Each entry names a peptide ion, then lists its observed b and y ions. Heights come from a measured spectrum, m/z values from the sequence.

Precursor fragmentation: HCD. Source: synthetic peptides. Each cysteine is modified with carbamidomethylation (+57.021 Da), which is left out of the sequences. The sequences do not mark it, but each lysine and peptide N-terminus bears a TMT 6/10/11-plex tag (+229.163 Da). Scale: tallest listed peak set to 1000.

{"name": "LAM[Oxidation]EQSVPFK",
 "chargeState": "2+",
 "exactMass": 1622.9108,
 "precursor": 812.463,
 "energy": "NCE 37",
 "mz": [343.2543,376.2757,414.2914,523.3442,561.3268,620.3969,690.3694,719.4653,806.4974,818.4280,905.4600,934.5559,1004.5284,1063.5985],
 "intensity": [240,260,210,50,20,1000,30,90,90,30,70,50,40,40],
 "ann": ["b1","y1","b2","y2","b3","y3","b4","y4","y5","b5","b6","y6","b7","y7"]}

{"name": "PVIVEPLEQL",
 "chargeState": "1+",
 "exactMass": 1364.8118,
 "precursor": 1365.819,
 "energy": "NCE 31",
 "mz": [426.2914,539.3754,599.3399,638.4438,728.3825,767.4865,864.5392,977.6233,1106.6659,1234.7245],
 "intensity": [120,260,100,370,30,1000,50,140,210,180],
 "ann": ["b2","b3","y5","b4","y6","b5","b6","b7","b8","b9"]}

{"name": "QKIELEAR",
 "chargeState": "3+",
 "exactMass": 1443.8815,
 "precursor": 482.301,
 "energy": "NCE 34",
 "mz": [175.1190,246.1561,358.2470,375.1987,414.7890,479.3103,488.2827,535.8524,544.3373,600.3737,617.3253,635.8922,730.4094,957.6133],
 "intensity": [480,1000,220,40,170,800,170,340,110,810,80,170,100,20],
 "ann": ["y1","y2","b2²⁺","y3","b3²⁺","b4²⁺","y4","b5²⁺","y7²⁺","b6²⁺","y5","b7²⁺","y6","b4"]}

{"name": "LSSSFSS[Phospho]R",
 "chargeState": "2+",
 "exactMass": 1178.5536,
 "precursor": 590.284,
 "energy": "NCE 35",
 "mz": [175.1190,343.2543,430.2863,604.3503,751.4188,838.4508],
 "intensity": [870,620,210,1000,900,90],
 "ann": ["y1","b1","b2","b4","b5","b6"]}